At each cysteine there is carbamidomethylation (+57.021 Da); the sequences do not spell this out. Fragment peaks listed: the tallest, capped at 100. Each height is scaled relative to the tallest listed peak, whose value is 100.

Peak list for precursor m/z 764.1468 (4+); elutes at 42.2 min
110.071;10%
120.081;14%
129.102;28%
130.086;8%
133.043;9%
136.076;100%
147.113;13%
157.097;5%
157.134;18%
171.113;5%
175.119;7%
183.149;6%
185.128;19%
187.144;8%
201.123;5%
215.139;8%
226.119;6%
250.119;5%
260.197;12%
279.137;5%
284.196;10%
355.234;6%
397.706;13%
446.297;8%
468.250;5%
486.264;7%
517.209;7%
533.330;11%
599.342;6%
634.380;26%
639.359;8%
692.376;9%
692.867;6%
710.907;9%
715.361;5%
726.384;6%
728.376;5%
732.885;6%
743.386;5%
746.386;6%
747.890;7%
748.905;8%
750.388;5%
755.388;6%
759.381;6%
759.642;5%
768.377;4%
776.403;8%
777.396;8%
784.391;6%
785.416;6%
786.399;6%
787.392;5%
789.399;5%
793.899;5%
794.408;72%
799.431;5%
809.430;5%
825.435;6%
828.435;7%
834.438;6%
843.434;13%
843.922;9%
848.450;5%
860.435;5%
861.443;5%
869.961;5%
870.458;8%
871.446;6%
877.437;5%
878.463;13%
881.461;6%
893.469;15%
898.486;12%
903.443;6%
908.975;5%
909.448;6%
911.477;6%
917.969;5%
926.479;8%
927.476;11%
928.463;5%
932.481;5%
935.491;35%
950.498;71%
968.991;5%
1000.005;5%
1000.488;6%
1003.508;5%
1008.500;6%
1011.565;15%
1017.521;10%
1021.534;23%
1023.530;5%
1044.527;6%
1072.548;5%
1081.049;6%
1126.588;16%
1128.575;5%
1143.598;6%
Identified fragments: y1 at 147.113 | y2 at 260.197 | y4 at 446.297 | y5 at 533.330 | y6 at 634.380 | y7 at 794.408 | y7^2 at 397.706 | y8 at 893.469 | y9 at 950.498 | y10 at 1021.534 | y28^4 at 746.386 | b2 at 185.128 | b3 at 284.196 | b4 at 355.234 | b6 at 639.359 | b7 at 726.384 | b9 at 898.486 | b10 at 1011.565 | b11 at 1126.588 | b13^2 at 692.376 | b14^2 at 748.905 | b15^2 at 799.431 | b17^2 at 878.463 | b18^2 at 935.491 | b21^2 at 1081.049 | y1-H2O at 129.102 | y1-NH3 at 130.086 | y4-NH3^2 at 215.139 | y7-H2O at 776.403 | y9-H2O at 932.481 | b8-H2O at 809.430 | b16-NH3^2 at 834.438 | b17-NH3^2 at 869.961 | b18-H2O^2 at 926.479 | b19-NH3^2 at 1008.500 | b21-NH3^2 at 1072.548 | a2 at 157.134 | p-H2O^4 at 759.642 | GV internal at 157.097 | VA internal at 171.113 | Imm-H at 110.071 | Imm-F at 120.081 | Imm-C(cam) at 133.043 | Imm-Y at 136.076 | b17-NH3^2 iso1 at 870.458
Peptide: ALVAFHSTALDKEITSANYAGVCTSSVIK
Confidence in the match: 99%
PTMs: only the fixed ones
Stretches of unproven order: F5-H6, T8-A9, K12-E13, S16-A17, S26-V27

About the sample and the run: The sample: run type: standard. Fragmentation: HCD. The peptides are synthetic standards.